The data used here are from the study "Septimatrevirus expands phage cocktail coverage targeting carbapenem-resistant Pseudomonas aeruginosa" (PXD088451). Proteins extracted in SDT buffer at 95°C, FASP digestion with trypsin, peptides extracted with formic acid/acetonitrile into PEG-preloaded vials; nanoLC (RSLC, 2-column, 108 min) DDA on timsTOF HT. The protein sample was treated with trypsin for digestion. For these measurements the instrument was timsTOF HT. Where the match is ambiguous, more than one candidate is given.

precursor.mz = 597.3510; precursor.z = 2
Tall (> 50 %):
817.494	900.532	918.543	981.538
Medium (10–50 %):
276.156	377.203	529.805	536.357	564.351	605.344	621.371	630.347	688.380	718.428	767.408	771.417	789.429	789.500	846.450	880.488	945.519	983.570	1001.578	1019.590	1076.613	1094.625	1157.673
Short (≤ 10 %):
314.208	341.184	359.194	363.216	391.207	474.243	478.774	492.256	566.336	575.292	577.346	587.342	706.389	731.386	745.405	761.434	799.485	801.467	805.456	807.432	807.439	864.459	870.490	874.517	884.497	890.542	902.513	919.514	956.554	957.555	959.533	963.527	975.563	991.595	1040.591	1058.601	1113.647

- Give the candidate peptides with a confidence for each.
  VITIHGPVTTGV
Match confidence: 99%
Close rivals: none close

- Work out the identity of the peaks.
  m/z 276.156: y3
m/z 314.208: b3
m/z 359.194: y4-H2O
m/z 377.203: y4
m/z 391.207: internal HGPV
m/z 529.805: b11-H2O^2+
m/z 536.357: a5
m/z 564.351: b5
m/z 621.371: b6
m/z 630.347: y7
m/z 718.428: b7
m/z 767.408: y8
m/z 789.500: a8
m/z 799.485: b8-H2O
m/z 817.494: b8
m/z 880.488: y9
m/z 890.542: a9
m/z 900.532: b9-H2O
m/z 918.543: b9
m/z 963.527: y10-H2O
m/z 981.538: y10
m/z 991.595: a10
m/z 1001.578: b10-H2O
m/z 1019.590: b10
m/z 1058.601: b11-H2O
m/z 1076.613: b11
m/z 1094.625: y11